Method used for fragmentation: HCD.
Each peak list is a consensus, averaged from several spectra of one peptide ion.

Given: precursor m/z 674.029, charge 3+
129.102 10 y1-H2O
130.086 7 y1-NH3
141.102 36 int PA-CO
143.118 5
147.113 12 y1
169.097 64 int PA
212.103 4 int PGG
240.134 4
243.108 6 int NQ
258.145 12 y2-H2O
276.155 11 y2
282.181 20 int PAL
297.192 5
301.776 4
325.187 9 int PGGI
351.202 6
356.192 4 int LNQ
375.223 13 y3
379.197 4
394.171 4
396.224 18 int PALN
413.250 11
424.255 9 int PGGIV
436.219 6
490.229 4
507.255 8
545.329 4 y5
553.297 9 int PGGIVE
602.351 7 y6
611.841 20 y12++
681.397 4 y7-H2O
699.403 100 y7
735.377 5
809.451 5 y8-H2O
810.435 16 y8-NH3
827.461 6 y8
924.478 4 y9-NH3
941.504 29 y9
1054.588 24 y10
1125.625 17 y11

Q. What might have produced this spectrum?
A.
#1 KH[Phospho]QKPVPALNQPGGIVEK [99%]

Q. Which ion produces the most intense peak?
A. For m/z 699.403, the assignment is y7: the last 7 residues (PGGIVEK), charge 1+.

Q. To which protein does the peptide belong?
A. Large ribosomal subunit protein uL24 (rplX, P60624), residues 44 to 61.